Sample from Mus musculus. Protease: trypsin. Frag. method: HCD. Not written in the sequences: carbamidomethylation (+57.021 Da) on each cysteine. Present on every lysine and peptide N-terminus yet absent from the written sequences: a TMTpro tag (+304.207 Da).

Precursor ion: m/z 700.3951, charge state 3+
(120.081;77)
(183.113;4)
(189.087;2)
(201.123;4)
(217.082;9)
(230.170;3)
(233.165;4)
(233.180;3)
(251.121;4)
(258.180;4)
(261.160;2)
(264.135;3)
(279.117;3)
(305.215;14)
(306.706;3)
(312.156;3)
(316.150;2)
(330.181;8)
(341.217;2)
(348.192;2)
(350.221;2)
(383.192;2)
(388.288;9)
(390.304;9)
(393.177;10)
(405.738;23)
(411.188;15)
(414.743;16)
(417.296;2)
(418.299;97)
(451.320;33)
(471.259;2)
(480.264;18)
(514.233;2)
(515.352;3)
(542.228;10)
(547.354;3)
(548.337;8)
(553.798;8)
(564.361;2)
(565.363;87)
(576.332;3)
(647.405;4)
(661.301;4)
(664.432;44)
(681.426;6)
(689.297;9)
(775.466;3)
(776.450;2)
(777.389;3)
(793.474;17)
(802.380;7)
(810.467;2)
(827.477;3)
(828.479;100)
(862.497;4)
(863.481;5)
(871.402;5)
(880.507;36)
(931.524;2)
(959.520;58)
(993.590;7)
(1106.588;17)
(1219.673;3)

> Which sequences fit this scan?
#1 IPPSEMFLSEVNK (99%)

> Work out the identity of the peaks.
451.320 (y1 +K) | 565.363 (y2 +N) | 664.432 (y3 +V) | 793.474 (y4 +E) | 880.507 (y5 +S) | 993.590 (y6 +L) | 418.299 (b1 +I) | 515.352 (b2 +P) | 828.479 (b5 +PSE) | 959.520 (b6 +M) | 1106.588 (b7 +F) | 1219.673 (b8 +L) | 547.354 (y2-H2O) | 548.337 (y2-NH3) | 647.405 (y3-NH3) | 775.466 (y4-H2O) | 776.450 (y4-NH3) | 862.497 (y5-H2O) | 863.481 (y5-NH3) | 681.426 (b4-H2O) | 810.467 (b5-H2O) | 390.304 (a1) | 931.524 (a6) | 183.113 (int. LS-H2O) | 189.087 (int. SE-CO) | 201.123 (int. LS) | 217.082 (int. SE) | 233.165 (int. FL-CO) | 251.121 (int. MF-CO) | 261.160 (int. FL) | 279.117 (int. MF) | 316.150 (int. SEV) | 330.181 (int. FLS-H2O) | 348.192 (int. FLS) | 411.188 (int. PPSE) | 542.228 (int. PPSEM) | 689.297 (int. PPSEMF) | 120.081 (F immonium) | 305.215 (cleaved tag)

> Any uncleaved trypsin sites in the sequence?
No, none.